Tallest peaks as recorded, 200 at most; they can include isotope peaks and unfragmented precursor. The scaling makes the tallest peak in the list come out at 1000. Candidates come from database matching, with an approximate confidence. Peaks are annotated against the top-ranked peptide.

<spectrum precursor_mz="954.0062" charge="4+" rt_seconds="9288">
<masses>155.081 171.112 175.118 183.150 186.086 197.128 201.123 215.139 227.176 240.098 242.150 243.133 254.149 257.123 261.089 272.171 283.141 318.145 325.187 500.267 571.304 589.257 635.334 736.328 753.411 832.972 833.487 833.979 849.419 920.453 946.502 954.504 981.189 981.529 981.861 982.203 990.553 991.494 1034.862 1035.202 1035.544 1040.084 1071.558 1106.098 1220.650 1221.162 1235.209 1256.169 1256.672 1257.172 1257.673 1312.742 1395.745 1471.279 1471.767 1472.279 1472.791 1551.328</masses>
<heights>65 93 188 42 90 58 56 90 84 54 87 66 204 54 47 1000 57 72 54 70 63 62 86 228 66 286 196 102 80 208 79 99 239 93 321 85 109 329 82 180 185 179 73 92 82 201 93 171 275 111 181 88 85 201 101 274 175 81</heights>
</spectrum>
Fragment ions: 175.118 y1 +R, 832.972 y16^2+, 990.553 y19^2+ +MAI, 1040.084 y20^2+ +V, 1220.650 y23^2+ +TEM, 1256.169 y24^2+ +A, 1471.279 y28^2+, 981.189 y28^3+, 242.150 b3 +AGI, 325.187 b4-18, 257.123 int ANA, 318.145 int PGY, 981.529 y28^3+ isotope, 1221.162 y23^2+ isotope, 1256.672 y24^2+ isotope, 1257.172 y24^2+ 2nd isotope, 1257.673 y24^2+ 3rd isotope
Likeliest peptide: AGITANAIC[+57.0215]PGYIATEMVMAIPEKVRDSIVAGIPAGR, highly likely, 90%
Matched intensity: 32%; Cleavages seen: 8 of 36; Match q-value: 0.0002; Protein's organism: Ruegeria pomeroyi; Precursor neutral mass: 3811.996 Da; Residues whose order the peaks leave open: A1-I3, T4-C9, P10-I13, T15-M17, M19-I21, P22-G36

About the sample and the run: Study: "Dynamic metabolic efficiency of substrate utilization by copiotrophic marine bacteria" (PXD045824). Species listed for the study: Alteromonas macleodii and Ruegeria pomeroyi DSS-3. Sample conditions: strain: DSS-3; material: cells; medium: glucose + acetate. Proteolysis was carried out with trypsin. Measured on Orbitrap Fusion.